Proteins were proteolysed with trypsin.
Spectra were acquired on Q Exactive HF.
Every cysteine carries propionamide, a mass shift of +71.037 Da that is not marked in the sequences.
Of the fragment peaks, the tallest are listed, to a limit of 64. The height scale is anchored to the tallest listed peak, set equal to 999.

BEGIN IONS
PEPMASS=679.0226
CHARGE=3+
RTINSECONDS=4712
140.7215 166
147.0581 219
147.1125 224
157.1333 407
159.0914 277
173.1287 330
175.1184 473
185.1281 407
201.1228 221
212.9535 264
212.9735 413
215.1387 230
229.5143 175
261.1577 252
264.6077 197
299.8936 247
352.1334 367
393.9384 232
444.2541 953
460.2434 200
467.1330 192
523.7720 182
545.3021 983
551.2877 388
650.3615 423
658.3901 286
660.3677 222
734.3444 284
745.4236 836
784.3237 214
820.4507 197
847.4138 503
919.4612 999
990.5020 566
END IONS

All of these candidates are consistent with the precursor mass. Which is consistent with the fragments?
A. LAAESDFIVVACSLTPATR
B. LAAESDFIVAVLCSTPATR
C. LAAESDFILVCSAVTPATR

A
Matches among the b and y ions: 11 for A, 8 for B and 6 for C.

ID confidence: secure, 99%
What each peak is:
a2	157.1333
internal-SL-CO	173.1287
y1	175.1184
b2	185.1281
internal-SL	201.1228
internal-LT	215.1387
internal-FI	261.1577
y4	444.2541
y8++	460.2434
y5	545.3021
y6	658.3901
b7	734.3444
y7	745.4236
b8	847.4138
y8	919.4612
y9	990.5020